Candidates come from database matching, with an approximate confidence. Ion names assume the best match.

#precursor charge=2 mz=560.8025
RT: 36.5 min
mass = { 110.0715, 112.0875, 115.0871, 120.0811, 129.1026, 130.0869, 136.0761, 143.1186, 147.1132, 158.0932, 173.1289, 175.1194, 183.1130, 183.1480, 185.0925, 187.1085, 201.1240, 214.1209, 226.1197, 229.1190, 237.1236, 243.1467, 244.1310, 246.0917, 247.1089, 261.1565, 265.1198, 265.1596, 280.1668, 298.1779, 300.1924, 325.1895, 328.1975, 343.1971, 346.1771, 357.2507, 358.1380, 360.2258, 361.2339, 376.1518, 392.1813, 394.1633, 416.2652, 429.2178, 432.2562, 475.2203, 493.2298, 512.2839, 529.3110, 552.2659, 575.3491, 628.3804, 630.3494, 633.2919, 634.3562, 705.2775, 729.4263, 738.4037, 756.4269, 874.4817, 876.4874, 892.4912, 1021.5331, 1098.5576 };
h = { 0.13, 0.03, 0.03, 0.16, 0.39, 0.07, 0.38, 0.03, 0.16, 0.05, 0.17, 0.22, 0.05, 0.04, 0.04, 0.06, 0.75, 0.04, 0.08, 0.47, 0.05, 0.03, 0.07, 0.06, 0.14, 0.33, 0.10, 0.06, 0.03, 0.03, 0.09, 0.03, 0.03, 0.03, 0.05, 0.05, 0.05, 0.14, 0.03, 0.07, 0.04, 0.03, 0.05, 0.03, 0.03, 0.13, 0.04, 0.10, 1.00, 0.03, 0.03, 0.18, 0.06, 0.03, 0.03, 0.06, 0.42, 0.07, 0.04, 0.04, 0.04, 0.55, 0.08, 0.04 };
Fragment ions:
175.1194,y1 +R
432.2562,y4 +SIG
529.3110,y5 +P
265.1596,y5(2+)
628.3804,y6 +V
729.4263,y7 +T
892.4912,y8 +Y
1021.5331,y9 +E
229.1190,b2 +VE
392.1813,b3 +Y
493.2298,b4 +T
158.0932,y1-NH3
328.1975,y3-NH3
512.2839,y5-NH3
874.4817,y8-H2O
475.2203,b4-H2O
201.1240,a2
185.0925,internal PS
237.1236,internal YT-CO
247.1089,internal YT-H2O
265.1198,internal YT
280.1668,internal TVP-H2O
298.1779,internal TVP
376.1518,internal EYT-H2O
394.1633,internal EYT
112.0875,imm(R-NH3)
136.0761,imm(Y)
Best match: VEYTVPSIGR, very high
Elemental formula: C50H81N13O16; Mass error: -1.8 ppm; Explained intensity: 64%; Backbone bonds with an ion: 7 of 9

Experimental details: Digestion of the proteins employed trypsin. Fragmented by HCD.